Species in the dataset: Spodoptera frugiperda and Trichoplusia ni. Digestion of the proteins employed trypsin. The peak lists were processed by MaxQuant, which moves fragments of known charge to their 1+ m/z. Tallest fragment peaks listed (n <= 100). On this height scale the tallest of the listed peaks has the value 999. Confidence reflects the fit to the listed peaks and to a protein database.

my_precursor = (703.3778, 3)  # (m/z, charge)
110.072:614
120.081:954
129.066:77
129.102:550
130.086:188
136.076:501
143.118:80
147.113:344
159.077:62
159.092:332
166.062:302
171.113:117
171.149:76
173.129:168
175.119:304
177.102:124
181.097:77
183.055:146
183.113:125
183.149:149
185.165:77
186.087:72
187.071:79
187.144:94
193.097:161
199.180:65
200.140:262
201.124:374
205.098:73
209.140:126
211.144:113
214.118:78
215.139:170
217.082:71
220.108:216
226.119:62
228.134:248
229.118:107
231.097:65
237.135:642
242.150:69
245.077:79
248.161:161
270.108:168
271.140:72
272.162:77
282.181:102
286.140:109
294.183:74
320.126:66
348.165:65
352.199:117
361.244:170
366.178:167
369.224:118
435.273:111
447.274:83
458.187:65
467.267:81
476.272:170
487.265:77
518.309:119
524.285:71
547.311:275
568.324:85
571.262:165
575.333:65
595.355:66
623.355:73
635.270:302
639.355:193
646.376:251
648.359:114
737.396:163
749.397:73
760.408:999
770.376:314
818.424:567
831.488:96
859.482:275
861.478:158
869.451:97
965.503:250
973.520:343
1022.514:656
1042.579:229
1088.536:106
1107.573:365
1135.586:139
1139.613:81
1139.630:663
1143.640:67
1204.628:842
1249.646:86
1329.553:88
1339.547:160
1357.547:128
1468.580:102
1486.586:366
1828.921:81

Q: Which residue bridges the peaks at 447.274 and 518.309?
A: Spacing 71.035 -> alanine (A), residue mass 71.037.

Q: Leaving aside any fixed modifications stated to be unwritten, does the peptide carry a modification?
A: No, none to report.

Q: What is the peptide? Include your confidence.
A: VHPLAGQGVNLGFGDVADLTK, 99%

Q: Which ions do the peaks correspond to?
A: 110.072 = immonium H, 120.081 = immonium F, 129.066 = AG internal, 129.102 = y1-H2O+, 130.086 = y1-NH3+, 143.118 = LG-CO internal, 147.113 = y1+, 159.077 = AD-CO internal, 171.113 = LG internal, 177.102 = GF-CO internal, 183.149 = PL-CO internal, 186.087 = GQ internal, 187.071 = AD internal, 200.140 = NL-CO internal, 201.124 = DL-CO internal, 205.098 = GF internal, 209.140 = a2+, 211.144 = PL internal, 214.118 = VN internal, 215.139 = b4-H2O++, 228.134 = NL internal, 229.118 = DL internal, 237.135 = b2+, 242.150 = LAG internal, 248.161 = y2+, 271.140 = GVN internal, 282.181 = PLA internal, 286.140 = DVA internal, 320.126 = FGD internal, 352.199 = b7++, 361.244 = y3+, 447.274 = b4+, 467.267 = PLAGQ internal, 476.272 = y4+, 487.265 = b10++, 518.309 = b5+, 524.285 = PLAGQG internal, 547.311 = y5+, 575.333 = b6+, 646.376 = y6+, 760.408 = b8+, 818.424 = y8+, 831.488 = a9+, 859.482 = b9+, 965.503 = y9+, 973.520 = b10+, 1022.514 = y10+, 1135.586 = y11+, 1143.640 = b12+, 1249.646 = y12+